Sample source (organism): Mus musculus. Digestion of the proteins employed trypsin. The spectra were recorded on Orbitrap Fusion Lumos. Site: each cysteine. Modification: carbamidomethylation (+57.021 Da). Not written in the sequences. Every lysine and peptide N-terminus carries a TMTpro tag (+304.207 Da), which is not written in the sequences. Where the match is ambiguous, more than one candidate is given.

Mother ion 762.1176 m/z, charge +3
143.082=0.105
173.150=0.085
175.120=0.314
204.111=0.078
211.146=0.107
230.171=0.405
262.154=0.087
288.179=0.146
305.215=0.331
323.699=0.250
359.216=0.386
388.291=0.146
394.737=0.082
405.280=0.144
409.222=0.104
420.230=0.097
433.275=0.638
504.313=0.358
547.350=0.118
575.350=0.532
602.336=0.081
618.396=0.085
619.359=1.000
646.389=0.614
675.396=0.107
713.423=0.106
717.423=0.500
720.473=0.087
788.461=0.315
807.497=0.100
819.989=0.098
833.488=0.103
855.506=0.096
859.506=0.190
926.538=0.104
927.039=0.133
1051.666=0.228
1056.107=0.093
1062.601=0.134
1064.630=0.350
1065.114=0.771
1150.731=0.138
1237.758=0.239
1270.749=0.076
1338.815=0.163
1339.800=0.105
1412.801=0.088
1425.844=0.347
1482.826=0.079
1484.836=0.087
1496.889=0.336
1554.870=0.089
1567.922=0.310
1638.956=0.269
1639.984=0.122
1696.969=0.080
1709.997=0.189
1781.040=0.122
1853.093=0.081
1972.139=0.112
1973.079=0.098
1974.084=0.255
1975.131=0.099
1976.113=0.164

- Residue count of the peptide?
  Residues: 17.

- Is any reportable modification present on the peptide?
  No, there is none to report.

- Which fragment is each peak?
  143.082 → internal AA
175.120 → y1
211.146 → internal PI
262.154 → y2
305.215 → whole tag
405.280 → a1
409.222 → y3
433.275 → b1
504.313 → b2
547.350 → a3
575.350 → b3
602.336 → y5-NH3
618.396 → a4
619.359 → y5
646.389 → b4
713.423 → y10++
717.423 → b5
788.461 → b6
819.989 → y13++
833.488 → b12++
855.506 → y14++
859.506 → b7
926.538 → y16++
927.039 → y16++ isotope
1051.666 → y6
1150.731 → y7
1237.758 → y8
1338.815 → y9
1425.844 → y10
1496.889 → y11
1567.922 → y12
1638.956 → y13
1709.997 → y14
1781.040 → y15

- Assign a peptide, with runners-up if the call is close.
  QAAAAAASTSVKPIFSR [99%]

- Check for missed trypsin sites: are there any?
  No site was missed.

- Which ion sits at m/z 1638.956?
  Ion: y13. m/z: 1638.956. Corresponds to the last 13 residues (AAASTSVKPIFSR), charge 1+.

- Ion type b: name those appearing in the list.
  b1, b2, b3, b4, b5, b6, b7 and b12.

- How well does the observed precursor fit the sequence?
  The theoretical value, m/z 762.1138, yields a relative error of +5.0 ppm.